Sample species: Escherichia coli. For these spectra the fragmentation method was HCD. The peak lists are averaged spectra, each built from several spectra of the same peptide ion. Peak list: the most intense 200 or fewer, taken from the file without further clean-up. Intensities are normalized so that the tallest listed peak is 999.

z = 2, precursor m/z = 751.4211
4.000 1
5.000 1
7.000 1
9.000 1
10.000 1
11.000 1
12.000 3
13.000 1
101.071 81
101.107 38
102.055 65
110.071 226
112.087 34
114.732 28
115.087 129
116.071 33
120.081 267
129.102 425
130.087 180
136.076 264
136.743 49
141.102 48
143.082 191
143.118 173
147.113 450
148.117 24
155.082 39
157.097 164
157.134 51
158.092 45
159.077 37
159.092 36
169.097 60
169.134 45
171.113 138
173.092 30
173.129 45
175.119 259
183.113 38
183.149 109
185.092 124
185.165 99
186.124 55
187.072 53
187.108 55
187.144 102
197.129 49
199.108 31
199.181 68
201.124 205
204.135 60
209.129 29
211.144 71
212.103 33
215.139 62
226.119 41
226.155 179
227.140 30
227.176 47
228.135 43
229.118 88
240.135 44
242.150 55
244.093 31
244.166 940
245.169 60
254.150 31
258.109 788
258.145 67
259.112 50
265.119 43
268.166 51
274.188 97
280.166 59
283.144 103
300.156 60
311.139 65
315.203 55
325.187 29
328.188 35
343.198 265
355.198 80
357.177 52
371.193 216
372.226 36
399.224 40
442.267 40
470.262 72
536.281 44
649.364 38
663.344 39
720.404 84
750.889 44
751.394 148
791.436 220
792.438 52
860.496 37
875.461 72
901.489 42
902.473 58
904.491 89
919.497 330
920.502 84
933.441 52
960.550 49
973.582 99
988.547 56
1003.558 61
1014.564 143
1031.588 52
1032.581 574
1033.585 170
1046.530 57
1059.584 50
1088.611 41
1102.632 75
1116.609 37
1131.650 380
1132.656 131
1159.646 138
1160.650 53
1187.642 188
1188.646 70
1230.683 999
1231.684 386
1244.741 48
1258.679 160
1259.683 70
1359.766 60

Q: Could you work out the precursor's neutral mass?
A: Applying (m/z − 1.00728) × 2 yields 1500.828 Da.

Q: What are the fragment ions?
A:
- b3, 258.109
- y11, 1032.581
- y12, 1131.650
- y10, 919.497
- a4, 343.198
- y9, 791.436
- b4, 371.193
- b2, 143.082
- y11 isotope, 1033.585
- y12 isotope, 1132.656
- a2, 115.087
- y10 isotope, 920.502
- y8, 720.404
- Q immonium, 101.071
- b5, 470.262
- internal-ADI, 300.156
- y1, 169.097
- y14, 1359.766
- y10-NH3, 902.473
- y9 isotope, 792.438
- b3 isotope, 259.112
- y13, 1244.741
- y6, 536.281
- internal-GAP, 226.119
- internal-ADIV, 399.224
- a5, 442.267
- y7, 649.364
- K immonium, 101.107
- internal-DIV, 328.188

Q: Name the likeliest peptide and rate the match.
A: AADIVLQAAIAAGAPK and a sodium ion in place of a proton (+21.982 Da), position not fixed by the fragments
Match probability: 0.99